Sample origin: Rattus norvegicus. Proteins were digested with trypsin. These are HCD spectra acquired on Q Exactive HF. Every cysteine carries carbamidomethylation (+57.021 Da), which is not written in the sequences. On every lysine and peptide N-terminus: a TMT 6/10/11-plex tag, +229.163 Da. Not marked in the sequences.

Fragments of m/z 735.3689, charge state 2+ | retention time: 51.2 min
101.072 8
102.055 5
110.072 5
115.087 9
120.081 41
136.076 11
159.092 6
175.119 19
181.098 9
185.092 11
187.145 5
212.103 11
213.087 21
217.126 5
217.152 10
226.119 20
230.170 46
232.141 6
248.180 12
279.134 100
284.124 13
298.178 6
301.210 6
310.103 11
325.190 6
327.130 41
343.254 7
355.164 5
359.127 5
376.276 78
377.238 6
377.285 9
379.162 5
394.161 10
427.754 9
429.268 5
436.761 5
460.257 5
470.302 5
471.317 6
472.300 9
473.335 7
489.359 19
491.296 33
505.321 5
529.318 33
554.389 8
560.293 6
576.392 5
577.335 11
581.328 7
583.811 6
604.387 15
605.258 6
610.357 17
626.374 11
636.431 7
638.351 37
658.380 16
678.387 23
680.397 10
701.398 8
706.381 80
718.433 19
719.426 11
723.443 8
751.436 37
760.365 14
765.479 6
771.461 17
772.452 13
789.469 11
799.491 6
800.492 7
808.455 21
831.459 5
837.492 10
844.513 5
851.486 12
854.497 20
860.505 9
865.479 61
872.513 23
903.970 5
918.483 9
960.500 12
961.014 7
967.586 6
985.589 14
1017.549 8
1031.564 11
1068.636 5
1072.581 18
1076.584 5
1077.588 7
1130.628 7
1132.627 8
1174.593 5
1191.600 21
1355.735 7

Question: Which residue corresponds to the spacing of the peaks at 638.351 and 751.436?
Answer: Gap 113.085: leucine or isoleucine (L/I), residue mass 113.084.

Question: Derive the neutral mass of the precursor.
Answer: Taking the proton mass 1.00728 off the m/z and then multiplying by 2 gives 1468.723 Da.

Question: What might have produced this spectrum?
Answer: FNFLNPNDPY
Confidence: near certain
Alternatives: none

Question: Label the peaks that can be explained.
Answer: 120.081 = imm. F; 136.076 = imm. Y; 230.170 = tag ion; 279.134 = y2; 325.190 = internal LNP; 327.130 = internal PND; 377.238 = b1; 394.161 = y3; 605.258 = y5; 610.357 = a3; 638.351 = b3; 723.443 = a4; 751.436 = b4; 865.479 = b5; 1076.584 = b7; 1077.588 = b7 iso1; 1191.600 = b8